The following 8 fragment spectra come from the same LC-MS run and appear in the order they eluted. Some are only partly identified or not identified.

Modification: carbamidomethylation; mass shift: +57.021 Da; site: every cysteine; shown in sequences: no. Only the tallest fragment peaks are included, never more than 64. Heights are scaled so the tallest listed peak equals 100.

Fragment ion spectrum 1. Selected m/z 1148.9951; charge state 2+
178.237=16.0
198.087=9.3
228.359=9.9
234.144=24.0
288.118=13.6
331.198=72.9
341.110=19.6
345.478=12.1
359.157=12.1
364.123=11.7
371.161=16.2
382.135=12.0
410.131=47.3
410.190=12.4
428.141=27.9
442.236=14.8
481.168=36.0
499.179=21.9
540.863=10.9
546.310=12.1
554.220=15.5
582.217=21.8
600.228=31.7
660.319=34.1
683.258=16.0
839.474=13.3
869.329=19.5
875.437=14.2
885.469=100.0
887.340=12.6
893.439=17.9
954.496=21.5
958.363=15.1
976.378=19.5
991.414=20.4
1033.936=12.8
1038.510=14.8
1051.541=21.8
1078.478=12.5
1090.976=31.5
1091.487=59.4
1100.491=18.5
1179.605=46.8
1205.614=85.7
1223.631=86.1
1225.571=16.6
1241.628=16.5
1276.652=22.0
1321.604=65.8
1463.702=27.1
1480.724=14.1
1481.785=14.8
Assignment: EGDGSATTDAAPATS(+79.97)PKAEEPSK (confidence 90%)
Mods: phosphorylation on S15; Elemental formula: C90H146N25O43P; Precursor mass error: +0.5 ppm; Intensity explained: 43%; Residues the ladder does not order: E1-A11, P12-S15, P16-K17, A18-E20, S22-K23
Peak annotations:
* 234.14 = y2
* 331.20 = y3
* 660.32 = y6
* 885.47 = y8
* 1321.60 = y12
* 976.38 = b11
* 954.50 = y9-H3PO4
* 1223.63 = y12-H3PO4
* 1480.72 = y15-H3PO4
* 341.11 = b4-H2O
* 428.14 = b5-H2O
* 499.18 = b6-H2O
* 600.23 = b7-H2O
* 887.34 = b10-H2O
* 288.12 = int(TDA)
* 359.16 = int(TDAA)

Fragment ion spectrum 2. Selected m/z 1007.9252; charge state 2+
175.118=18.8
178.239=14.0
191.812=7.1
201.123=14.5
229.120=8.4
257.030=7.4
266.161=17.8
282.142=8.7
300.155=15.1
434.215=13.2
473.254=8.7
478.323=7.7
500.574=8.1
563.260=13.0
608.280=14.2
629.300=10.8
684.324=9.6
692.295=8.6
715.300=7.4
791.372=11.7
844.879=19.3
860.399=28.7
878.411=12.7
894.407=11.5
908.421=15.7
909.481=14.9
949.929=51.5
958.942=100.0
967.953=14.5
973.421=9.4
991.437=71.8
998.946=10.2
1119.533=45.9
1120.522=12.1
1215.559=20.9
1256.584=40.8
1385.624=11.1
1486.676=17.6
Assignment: EVAMTEHKMS(+79.97)VEEVCR (confidence 99%)
Mods: phosphorylation on S10; Elemental formula: C78H132N23O31PS3; Precursor mass error: -0.0 ppm; Intensity explained: 67%; Residues the ladder does not order: E1-V2, M4-S10, V14-C15
Peak annotations:
* 175.12 = y1
* 434.22 = y3
* 563.26 = y4
* 692.30 = y5
* 791.37 = y6
* 229.12 = b2
* 300.16 = b3
* 860.40 = y7-H3PO4
* 991.44 = y8-H3PO4
* 1119.53 = y9-H3PO4
* 1256.58 = y10-H3PO4
* 1385.62 = y11-H3PO4
* 1486.68 = y12-H3PO4
* 844.88 = y14-H3PO4(2+)
* 894.41 = y15-H3PO4(2+)
* 282.14 = b3-H2O
* 908.42 = b8-H2O
* 201.12 = a2
* 958.94 = precursor-H3PO4(2+)
* 266.16 = int(HK)

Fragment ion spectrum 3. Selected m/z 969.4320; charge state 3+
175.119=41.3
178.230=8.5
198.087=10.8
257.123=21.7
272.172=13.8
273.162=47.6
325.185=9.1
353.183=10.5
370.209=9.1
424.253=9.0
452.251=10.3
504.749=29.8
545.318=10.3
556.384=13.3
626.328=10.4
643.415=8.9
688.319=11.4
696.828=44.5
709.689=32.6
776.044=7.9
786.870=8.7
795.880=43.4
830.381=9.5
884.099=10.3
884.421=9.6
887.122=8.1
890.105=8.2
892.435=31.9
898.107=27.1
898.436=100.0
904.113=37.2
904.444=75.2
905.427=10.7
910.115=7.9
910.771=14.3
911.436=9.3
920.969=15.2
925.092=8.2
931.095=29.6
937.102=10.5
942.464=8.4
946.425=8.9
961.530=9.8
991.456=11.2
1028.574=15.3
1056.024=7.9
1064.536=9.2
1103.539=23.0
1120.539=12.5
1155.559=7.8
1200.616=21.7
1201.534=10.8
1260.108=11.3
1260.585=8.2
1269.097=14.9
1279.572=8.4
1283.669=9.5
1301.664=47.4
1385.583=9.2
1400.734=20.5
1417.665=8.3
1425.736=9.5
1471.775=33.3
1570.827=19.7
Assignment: QS(+79.97)LGESPRTLS(+79.97)PTPSAEGYQDVRDR (confidence 35%) or QSLGES(+79.97)PRTLS(+79.97)PTPSAEGYQDVRDR (confidence 35%) or QS(+79.97)LGES(+79.97)PRTLSPTPSAEGYQDVRDR (confidence 5%)
These differ only in where the modification sits.
Peak annotations (first sequence):
* 175.12 = y1
* 545.32 = y4
* 273.16 = y4(2+)
* 504.75 = y8(2+)
* 696.83 = y12(2+)
* 795.88 = y14(2+)
* 991.46 = y8-NH3
* 688.32 = y12-NH3(2+)
* 786.87 = y14-H2O(2+)
* 830.38 = y15-H3PO4(2+)
* 198.09 = b2-H3PO4

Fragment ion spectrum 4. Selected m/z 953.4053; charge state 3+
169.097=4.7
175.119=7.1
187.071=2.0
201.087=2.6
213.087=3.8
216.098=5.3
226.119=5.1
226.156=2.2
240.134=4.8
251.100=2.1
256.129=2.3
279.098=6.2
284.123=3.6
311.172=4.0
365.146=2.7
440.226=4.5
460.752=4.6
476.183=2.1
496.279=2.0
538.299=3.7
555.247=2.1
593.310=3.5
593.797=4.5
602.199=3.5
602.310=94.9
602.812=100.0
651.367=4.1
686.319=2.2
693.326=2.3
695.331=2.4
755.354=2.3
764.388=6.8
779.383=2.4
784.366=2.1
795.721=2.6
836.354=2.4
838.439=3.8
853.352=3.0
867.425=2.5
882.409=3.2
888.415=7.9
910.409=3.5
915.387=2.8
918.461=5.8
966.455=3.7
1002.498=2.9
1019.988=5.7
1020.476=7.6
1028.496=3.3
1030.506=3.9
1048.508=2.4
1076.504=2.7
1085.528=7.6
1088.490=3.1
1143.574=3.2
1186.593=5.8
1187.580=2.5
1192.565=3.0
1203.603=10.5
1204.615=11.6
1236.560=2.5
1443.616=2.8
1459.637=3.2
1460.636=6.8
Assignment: YDS(+79.97)QLS(+79.97)SNEEKVDPGERPESYLR (confidence 40%) or YDS(+79.97)QLSS(+79.97)NEEKVDPGERPESYLR (confidence 30%) or YDSQLS(+79.97)S(+79.97)NEEKVDPGERPESYLR (confidence 20%)
These differ only in where the modification sits.
Peak annotations (first sequence):
* 175.12 = y1
* 538.30 = y4
* 764.39 = y6
* 460.75 = y7(2+)
* 1203.60 = y10
* 602.31 = y10(2+)
* 279.10 = b2
* 1186.59 = y10-NH3
* 593.31 = y10-H2O(2+)
* 593.80 = y10-NH3(2+)
* 476.18 = b4-H3PO4
* 251.10 = a2
* 284.12 = int(PGE)
* 440.23 = int(PGER)
* 602.81 = y10(2+) iso1
* 1204.62 = y10 iso1

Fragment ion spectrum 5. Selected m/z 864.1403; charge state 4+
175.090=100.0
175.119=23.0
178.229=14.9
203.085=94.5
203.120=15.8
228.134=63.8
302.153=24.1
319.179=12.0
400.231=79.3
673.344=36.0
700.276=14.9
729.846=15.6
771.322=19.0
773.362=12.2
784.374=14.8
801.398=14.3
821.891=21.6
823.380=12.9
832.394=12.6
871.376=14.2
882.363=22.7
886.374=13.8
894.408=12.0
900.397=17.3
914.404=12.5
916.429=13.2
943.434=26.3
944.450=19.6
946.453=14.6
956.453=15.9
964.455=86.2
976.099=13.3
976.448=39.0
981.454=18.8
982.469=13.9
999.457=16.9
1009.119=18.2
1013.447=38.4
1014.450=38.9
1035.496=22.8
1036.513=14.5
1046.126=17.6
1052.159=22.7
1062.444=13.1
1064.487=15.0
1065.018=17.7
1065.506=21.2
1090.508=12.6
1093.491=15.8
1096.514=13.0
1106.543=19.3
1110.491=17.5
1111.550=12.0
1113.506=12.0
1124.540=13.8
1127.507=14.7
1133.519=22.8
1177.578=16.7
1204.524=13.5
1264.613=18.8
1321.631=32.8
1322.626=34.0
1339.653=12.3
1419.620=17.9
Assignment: AMVQVSDQTMHSIPTSPSHGSAAAYQGFS(+79.97)PQR (confidence 99%)
Mods: phosphorylation on S29; Elemental formula: C143H222N43O51PS2; Precursor mass error: +1.2 ppm; Intensity explained: 59%; Residues the ladder does not order: A1-M2, Q4-H11, S12-I13, P14-T15, S16-H19, G20-A22, Y25-Q26, G27-S29, P30-Q31
Peak annotations:
* 175.12 = y1
* 400.23 = y3
* 771.32 = y6
* 1062.44 = y8
* 1204.52 = y10
* 1419.62 = y13
* 914.40 = y17(2+)
* 1013.45 = y19(2+)
* 1113.51 = y21(2+)
* 203.09 = b2
* 302.15 = b3
* 673.34 = y6-H3PO4
* 801.40 = y7-H3PO4
* 882.36 = y7-NH3
* 964.46 = y8-H3PO4
* 1035.50 = y9-H3PO4
* 1106.54 = y10-H3PO4
* 1177.58 = y11-H3PO4
* 1264.61 = y12-H3PO4
* 1321.63 = y13-H3PO4
* 729.85 = y14-H3PO4(2+)
* 773.36 = y15-H3PO4(2+)
* 821.89 = y16-H3PO4(2+)
* 943.43 = b9-NH3
* 175.09 = a2
* 228.13 = int(VQ)
* 1322.63 = y13-H3PO4 iso1

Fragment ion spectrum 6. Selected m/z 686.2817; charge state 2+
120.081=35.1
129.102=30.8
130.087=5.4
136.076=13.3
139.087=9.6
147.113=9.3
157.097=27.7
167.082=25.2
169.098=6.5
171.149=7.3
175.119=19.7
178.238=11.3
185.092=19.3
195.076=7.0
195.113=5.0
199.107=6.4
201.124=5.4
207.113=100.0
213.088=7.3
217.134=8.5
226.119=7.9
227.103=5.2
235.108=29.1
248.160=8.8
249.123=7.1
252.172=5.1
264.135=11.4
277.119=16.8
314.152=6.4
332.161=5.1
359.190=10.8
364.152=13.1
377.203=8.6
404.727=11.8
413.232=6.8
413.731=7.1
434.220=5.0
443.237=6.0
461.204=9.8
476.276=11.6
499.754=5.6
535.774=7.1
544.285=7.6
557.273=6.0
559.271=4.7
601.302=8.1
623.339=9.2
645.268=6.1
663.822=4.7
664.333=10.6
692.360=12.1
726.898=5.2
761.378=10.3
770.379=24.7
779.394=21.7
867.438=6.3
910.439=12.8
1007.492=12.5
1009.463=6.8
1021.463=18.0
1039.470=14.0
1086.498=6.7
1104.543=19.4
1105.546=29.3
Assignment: SFEMSS(+79.97)FVETK (confidence 90%) or SFEMS(+79.97)SFVETK (confidence 10%)
These differ only in where the modification sits.
Mods: phosphorylation on S6; Elemental formula: C57H87N12O23PS; Precursor mass error: +1.7 ppm; Intensity explained: 40%; Residues the ladder does not order: S1-F2, M4-S6
Peak annotations (first sequence):
* 147.11 = y1
* 248.16 = y2
* 377.20 = y3
* 476.28 = y4
* 623.34 = y5
* 235.11 = b2
* 364.15 = b3
* 129.10 = y1-H2O
* 130.09 = y1-NH3
* 359.19 = y3-H2O
* 692.36 = y6-H3PO4
* 779.39 = y7-H3PO4
* 910.44 = y8-H3PO4
* 1039.47 = y9-H3PO4
* 207.11 = a2
* 120.08 = Imm-F

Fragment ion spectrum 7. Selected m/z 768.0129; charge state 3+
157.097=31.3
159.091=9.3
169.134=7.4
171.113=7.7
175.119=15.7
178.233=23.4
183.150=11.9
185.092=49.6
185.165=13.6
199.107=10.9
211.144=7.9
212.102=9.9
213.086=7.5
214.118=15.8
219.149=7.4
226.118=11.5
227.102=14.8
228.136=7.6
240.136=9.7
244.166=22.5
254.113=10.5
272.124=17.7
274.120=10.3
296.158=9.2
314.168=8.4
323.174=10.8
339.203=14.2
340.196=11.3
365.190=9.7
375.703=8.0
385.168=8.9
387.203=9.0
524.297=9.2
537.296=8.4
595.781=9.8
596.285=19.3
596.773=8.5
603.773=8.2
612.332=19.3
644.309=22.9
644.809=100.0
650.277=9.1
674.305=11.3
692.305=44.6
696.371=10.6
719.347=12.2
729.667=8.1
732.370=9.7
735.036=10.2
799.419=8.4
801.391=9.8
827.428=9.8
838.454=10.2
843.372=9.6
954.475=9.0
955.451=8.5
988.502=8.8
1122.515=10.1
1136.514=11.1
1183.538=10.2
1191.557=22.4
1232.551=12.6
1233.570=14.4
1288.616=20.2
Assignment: SPSPTFSWLPNKTS(+79.97)PPSS(+79.97)PK (confidence 55%) or SPSPTFSWLPNKT(+79.97)S(+79.97)PPSSPK (confidence 15%) or SPSPTFSWLPNKT(+79.97)SPPSS(+79.97)PK (confidence 10%) or SPSPTFSWLPNKTS(+79.97)PPS(+79.97)SPK (confidence 5%)
These differ only in where the modification sits.
Peak annotations (first sequence):
* 244.17 = y2
* 692.31 = y6
* 650.28 = y11(2+)
* 843.37 = y14(2+)
* 185.09 = b2
* 272.12 = b3
* 254.11 = b3-H2O
* 157.10 = a2
* 340.20 = int(PNK)
* 387.20 = int(SWL)
* 732.37 = int(PTFSWL)
* 159.09 = Imm-W

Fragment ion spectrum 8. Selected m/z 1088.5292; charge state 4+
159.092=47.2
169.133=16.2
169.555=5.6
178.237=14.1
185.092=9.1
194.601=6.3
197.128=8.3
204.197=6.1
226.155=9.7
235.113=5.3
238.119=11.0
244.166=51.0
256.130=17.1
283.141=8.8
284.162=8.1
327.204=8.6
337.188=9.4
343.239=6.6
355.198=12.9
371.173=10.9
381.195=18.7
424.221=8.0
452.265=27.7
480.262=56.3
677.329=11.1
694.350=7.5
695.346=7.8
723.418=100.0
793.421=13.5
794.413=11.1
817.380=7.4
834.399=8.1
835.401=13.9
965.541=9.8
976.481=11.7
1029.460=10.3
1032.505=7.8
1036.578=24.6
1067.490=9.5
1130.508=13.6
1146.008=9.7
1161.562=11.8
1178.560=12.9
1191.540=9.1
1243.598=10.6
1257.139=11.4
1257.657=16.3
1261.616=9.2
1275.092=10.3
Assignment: VPSAPGQES(+79.97)PVPDTKSTPPTRNEPTT(+79.97)PSWLAEIPPWVPK (confidence 15%) or VPSAPGQES(+79.97)PVPDTKST(+79.97)PPTRNEPTTPSWLAEIPPWVPK (confidence 10%) or VPSAPGQESPVPDTKST(+79.97)PPTRNEPTT(+79.97)PSWLAEIPPWVPK (confidence 10%) or VPSAPGQES(+79.97)PVPDTKSTPPTRNEPTTPS(+79.97)WLAEIPPWVPK (confidence 5%)
These differ only in where the modification sits.
Peak annotations (first sequence):
* 244.17 = y2
* 343.24 = y3
* 723.42 = y6
* 965.54 = y8
* 1036.58 = y9
* 197.13 = b2
* 284.16 = b3
* 355.20 = b4
* 226.16 = y2-H2O
* 337.19 = b4-H2O
* 835.40 = b9-H3PO4
* 1243.60 = b13-H3PO4
* 169.13 = a2
* 327.20 = a4
* 185.09 = int(PS)
* 238.12 = int(PSA-H2O)
* 256.13 = int(PSA)
* 283.14 = int(PGQ)
* 371.17 = int(PSW)
* 452.27 = int(PPTR)
* 480.26 = int(PPWV)
* 695.35 = int(PPTRNE)
* 159.09 = Imm-W

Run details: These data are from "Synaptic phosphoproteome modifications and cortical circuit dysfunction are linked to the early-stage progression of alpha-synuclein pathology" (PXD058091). The origin of the sample is Mus musculus. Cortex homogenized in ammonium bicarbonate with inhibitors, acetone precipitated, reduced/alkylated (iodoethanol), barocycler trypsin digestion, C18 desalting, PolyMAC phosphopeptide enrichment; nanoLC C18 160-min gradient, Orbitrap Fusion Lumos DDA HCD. Conditions of this sample: strain: C57; material: sensorimotor cortex homogenate; treatment: monomeric alpha-synuclein (control); time: 3 months post-injection; extract: phosphopeptide enrichment (PolyMAC). Proteins were digested with trypsin. Fragmentation: HCD; instrument: Orbitrap Fusion Lumos.